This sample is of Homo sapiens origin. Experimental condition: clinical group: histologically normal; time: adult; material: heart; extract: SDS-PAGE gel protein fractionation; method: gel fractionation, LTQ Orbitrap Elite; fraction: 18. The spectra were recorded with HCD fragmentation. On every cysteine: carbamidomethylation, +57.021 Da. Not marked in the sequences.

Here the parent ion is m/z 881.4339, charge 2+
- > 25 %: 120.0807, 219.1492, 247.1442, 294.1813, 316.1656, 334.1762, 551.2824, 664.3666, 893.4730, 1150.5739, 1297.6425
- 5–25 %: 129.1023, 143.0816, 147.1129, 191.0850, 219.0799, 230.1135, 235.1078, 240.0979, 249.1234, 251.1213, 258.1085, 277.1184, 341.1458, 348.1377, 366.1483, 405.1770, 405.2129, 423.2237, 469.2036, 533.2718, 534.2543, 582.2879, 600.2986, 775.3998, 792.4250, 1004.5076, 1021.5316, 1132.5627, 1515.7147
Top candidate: VFSMFEQTQIQEFK
P(correct): 99%
Mods: none; Formula: C81H120N18O24S; Calculated mass: 1760.8444 Da; Share of listed intensity explained: 94%; Bonds covered: 12 of 13; From protein: Myosin regulatory light chain 2, ventricular/cardiac muscle isoform (MYL2, P10916); Species: Homo sapiens; Order not shown by the fragments: V1-F2
What each peak is: 219.1492 = a2; 120.0807 = imm(F); 334.1762 = b3; 247.1442 = b2; 316.1656 = b3-H2O; 551.2824 = y4; 893.4730 = y7; 664.3666 = y5; 294.1813 = y2; 1150.5739 = y9; 1297.6425 = y10; 534.2543 = y4-NH3; 366.1483 = internal FSM; 277.1184 = internal FE; 1021.5316 = y8; 405.2129 = y3-H2O; 348.1377 = internal FSM-H2O; 219.0799 = internal SM; 423.2237 = y3; 405.1770 = internal FEQ; 147.1129 = y1; 533.2718 = y4-H2O; 191.0850 = internal SM-CO; 258.1085 = internal EQ; 792.4250 = y6; 230.1135 = internal QT; 235.1078 = internal FS; 1004.5076 = y8-NH3; 129.1023 = y1-H2O; 1515.7147 = y12; 775.3998 = y6-NH3; 249.1234 = internal FE-CO; 1132.5627 = y9-H2O; 240.0979 = internal EQ-H2O